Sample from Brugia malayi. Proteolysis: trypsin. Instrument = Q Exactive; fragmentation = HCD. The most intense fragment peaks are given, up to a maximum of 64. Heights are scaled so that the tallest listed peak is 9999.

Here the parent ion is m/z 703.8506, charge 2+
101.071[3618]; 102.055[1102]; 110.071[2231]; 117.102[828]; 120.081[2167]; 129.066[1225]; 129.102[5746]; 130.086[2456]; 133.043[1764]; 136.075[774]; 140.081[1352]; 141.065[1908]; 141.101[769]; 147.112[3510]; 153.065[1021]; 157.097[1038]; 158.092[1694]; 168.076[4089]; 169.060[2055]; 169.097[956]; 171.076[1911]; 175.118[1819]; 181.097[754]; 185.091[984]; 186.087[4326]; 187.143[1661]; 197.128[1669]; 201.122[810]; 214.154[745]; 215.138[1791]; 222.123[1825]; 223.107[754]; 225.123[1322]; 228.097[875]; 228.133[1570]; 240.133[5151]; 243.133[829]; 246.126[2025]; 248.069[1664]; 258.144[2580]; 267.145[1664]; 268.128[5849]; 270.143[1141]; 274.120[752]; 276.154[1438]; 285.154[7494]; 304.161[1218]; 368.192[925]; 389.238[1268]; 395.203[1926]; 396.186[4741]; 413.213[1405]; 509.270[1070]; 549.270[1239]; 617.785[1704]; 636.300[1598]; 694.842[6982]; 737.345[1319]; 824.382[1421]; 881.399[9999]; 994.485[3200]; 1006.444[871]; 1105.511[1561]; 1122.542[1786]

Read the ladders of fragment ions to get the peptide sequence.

The 2+ precursor at m/z 703.8506 corresponds to a neutral mass of 1405.687 Da.

From a start of water plus a proton (19.018), the y ions read from the C-terminal end:
y1 147.112: +128.094 = K
y2 276.154: +129.042 = E
y3 389.238: +113.084 = L/I
y4 549.270: +160.032 = C(+57.02)
y5 636.300: +87.030 = S
y6 737.345: +101.045 = T
y7 824.382: +87.037 = S
y8 881.399: +57.017 = G
y9 994.485: +113.086 = L/I
y10 1122.542: +128.057 = Q
From the last y ion to the whole peptide (MH+): 284.15 = a gap that may be Q + R (this step gives no order)

b ladder from the N-terminus, baseline proton = 1.007:
b2 186.087: +185.080 = a gap that may be A + N, or G + Q (this step gives no order)
b3 285.154: +99.067 = V
b4 413.213: +128.059 = Q

That gives <gap 185.080>VQLGSTSC(+57.02)LEK; these steps do not settle the rest. Mass does not tell L from I, so L stands for either.

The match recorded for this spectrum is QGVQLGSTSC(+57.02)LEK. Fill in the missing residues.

QG weighs 185.080, for the gap of 185.080.
Peptide mass: 1405.687 Da (calculated).

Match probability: 99%
Ions assigned: 147.112 -> y1 | 276.154 -> y2 | 389.238 -> y3 | 549.270 -> y4 | 636.300 -> y5 | 737.345 -> y6 | 824.382 -> y7 | 881.399 -> y8 | 994.485 -> y9 | 1122.542 -> y10 | 186.087 -> b2 | 285.154 -> b3 | 413.213 -> b4 | 129.102 -> y1-H2O | 130.086 -> y1-NH3 | 258.144 -> y2-H2O | 1105.511 -> y10-NH3 | 168.076 -> b2-H2O | 169.060 -> b2-NH3 | 267.145 -> b3-H2O | 268.128 -> b3-NH3 | 395.203 -> b4-H2O | 396.186 -> b4-NH3 | 509.270 -> b5-NH3 | 101.071 -> a1 | 158.092 -> a2 | 694.842 -> precursor-H2O++ | 157.097 -> int. GV | 215.138 -> int. LE-CO | 225.123 -> int. LE-H2O | 228.133 -> int. VQ | 243.133 -> int. LE | 246.126 -> int. C(+57.02)L-CO | 248.069 -> int. SC(+57.02) | 274.120 -> int. C(+57.02)L | 102.055 -> imm(E) | 133.043 -> imm(C(cam))